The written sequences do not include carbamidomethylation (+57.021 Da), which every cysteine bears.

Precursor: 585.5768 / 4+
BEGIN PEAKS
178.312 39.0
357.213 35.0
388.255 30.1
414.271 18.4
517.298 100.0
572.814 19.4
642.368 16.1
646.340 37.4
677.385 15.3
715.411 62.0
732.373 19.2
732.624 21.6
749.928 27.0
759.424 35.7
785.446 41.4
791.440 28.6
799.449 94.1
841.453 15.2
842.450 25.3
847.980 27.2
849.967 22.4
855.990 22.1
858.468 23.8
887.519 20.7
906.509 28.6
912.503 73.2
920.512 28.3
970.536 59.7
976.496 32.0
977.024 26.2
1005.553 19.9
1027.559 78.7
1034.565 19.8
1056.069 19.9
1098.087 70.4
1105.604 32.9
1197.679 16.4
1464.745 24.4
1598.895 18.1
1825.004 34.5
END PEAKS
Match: KEIEELKQELIQAEIQNGVK [secure, 99%]
Monoisotopic mass: 2338.2744 Da; Error: +1.6 ppm; Bond coverage: 16 of 19; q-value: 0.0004; Protein match: Aminoacyl tRNA synthase complex-interacting multifunctional protein 1 (AIMP1, Q12904); Residues: 57-76; Measured neutral mass: 2338.278 Da; Stretches of unproven order: E2-I3, Q8-E9
Labelled peaks: 517.298: c4 | 799.449: y14++ | 1027.559: c17++ | 912.503: z16++ | 1098.087: z19++ | 970.536: c16++ | 785.446: c13++ | 646.340: c5 | 759.424: c6 | 1825.004: z16+H | 1105.604: c19++ | 388.255: c3 | 791.440: z14++ | 906.509: c15++ | 920.512: y16++ | 847.980: z15++ | 749.928: c12++ | 977.024: z17++ | 842.450: z8 | 858.468: y8 | 849.967: c14++ | 855.990: y15++ | 887.519: c7 | 1056.069: c18++ | 572.814: c9++ | 1197.679: z11+H | 642.368: z6 | 677.385: b11++ | 841.453: b14++

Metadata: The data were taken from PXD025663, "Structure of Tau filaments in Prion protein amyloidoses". This sample is of Homo sapiens origin. Sample details: material: frontal cortex; clinical group: Alzheimer disease; extract: sarkosyl-insoluble Tau fraction. Digestion enzyme: trypsin. Data were collected with EThcD fragmentation on Orbitrap Fusion Lumos.